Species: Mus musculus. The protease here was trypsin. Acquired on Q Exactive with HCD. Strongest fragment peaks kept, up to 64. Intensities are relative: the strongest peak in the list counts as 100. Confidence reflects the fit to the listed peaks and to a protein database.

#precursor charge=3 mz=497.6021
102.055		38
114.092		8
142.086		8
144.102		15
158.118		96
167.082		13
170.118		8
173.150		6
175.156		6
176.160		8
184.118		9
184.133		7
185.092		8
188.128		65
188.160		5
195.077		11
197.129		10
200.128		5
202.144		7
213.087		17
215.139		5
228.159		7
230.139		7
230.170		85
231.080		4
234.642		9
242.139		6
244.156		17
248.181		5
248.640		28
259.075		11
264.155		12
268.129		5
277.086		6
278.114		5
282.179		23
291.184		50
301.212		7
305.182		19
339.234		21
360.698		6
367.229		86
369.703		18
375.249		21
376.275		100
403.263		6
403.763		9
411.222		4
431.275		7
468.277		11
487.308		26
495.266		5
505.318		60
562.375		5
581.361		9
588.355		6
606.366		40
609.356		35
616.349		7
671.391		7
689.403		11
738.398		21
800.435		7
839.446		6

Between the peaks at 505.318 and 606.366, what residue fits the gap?
The match is threonine (T): gap 101.048, residue mass 101.048.

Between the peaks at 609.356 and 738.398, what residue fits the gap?
The distance between the peaks is 129.042, which fits the residue mass of glutamate (E), 129.043.

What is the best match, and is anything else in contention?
{"[TMT6plex]-HEIEM[Oxidation]TEK[TMT6plex]": "99%"}

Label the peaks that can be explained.
102.055 [Imm-E] | 184.118 [b1++] | 230.170 [whole tag] | 244.156 [y2-H2O++] | 248.640 [b2++] | 259.075 [int(EM[Oxidation]-H2O)] | 277.086 [int(EM[Oxidation])] | 305.182 [b3++] | 339.234 [a1] | 360.698 [b4-H2O++] | 367.229 [b1] | 369.703 [b4++] | 376.275 [y1] | 468.277 [a2] | 487.308 [y2-H2O] | 505.318 [y2] | 581.361 [a3] | 588.355 [y3-H2O] | 606.366 [y3] | 609.356 [b3] | 689.403 [y4-CH4SO] | 738.398 [b4]